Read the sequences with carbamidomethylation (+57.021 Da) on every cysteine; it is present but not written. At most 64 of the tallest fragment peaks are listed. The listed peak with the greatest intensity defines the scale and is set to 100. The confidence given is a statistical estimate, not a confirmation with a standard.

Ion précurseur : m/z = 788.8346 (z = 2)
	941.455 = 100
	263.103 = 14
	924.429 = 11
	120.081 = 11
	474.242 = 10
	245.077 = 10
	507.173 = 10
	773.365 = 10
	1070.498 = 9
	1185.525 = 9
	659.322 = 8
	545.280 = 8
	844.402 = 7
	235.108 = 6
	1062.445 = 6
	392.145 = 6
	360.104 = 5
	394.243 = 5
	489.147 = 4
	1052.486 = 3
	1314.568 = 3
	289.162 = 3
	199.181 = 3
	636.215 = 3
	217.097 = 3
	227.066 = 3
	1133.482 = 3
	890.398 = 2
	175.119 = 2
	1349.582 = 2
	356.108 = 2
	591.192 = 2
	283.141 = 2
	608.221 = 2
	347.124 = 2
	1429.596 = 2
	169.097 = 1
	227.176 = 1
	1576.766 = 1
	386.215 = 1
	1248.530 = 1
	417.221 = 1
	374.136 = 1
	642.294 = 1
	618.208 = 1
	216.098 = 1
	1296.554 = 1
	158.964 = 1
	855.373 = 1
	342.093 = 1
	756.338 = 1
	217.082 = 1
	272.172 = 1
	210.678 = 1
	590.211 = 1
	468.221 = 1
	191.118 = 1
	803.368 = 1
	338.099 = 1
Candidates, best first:
1) FDEDEPANNAGQNR [99%]
Modifications: none; Elemental formula: C63H93N21O27; Calculated monoisotopic mass: 1575.6550 Da; Precursor error: -0.2 ppm; Matched intensity: 86%; Cleavages seen: 13 of 13; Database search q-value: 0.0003; Protein match: Uncharacterized protein (NVIE_027010, A0A060HNE0); Neutral mass: 1575.655 Da; Residues whose order the peaks leave open: none
Fragment annotation:
y_9+: 941.46
b_2+: 263.10
y_9-NH3+: 924.43
immonium F: 120.08
y_4+: 474.24
int DE: 245.08
b_4+: 507.17
y_7+: 773.37
y_10+: 1070.50
y_11+: 1185.53
y_6+: 659.32
y_5+: 545.28
y_8+: 844.40
a_2+: 235.11
b_3+: 392.15
int DED: 360.10
int DEDE: 489.15
y_10-H2O+: 1052.49
y_12+: 1314.57
y_2+: 289.16
b_5+: 636.22
int DE-H2O: 227.07
y_1+: 175.12
int PAN: 283.14
a_5+: 608.22
y_13+: 1429.60
int PA: 169.10
y_3+: 417.22
b_3-H2O+: 374.14
y_6-NH3+: 642.29
b_5-H2O+: 618.21
y_12-H2O+: 1296.55
int DED-H2O: 342.09
y_7-NH3+: 756.34
int DE-CO: 217.08
int PANNA: 468.22

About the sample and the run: Organism: Nitrososphaera viennensis EN76. Recorded for this sample: strain: EN76; material: membrane fraction; medium: freshwater medium with ammonium chloride and pyruvate; setting: continuous bioreactor culture; extract: n-dodecyl-beta-D-maltoside solubilised membrane proteins, gel bands. Enzyme: trypsin. The data come from Q Exactive HF. Note that fragments of known charge are reported as if singly charged.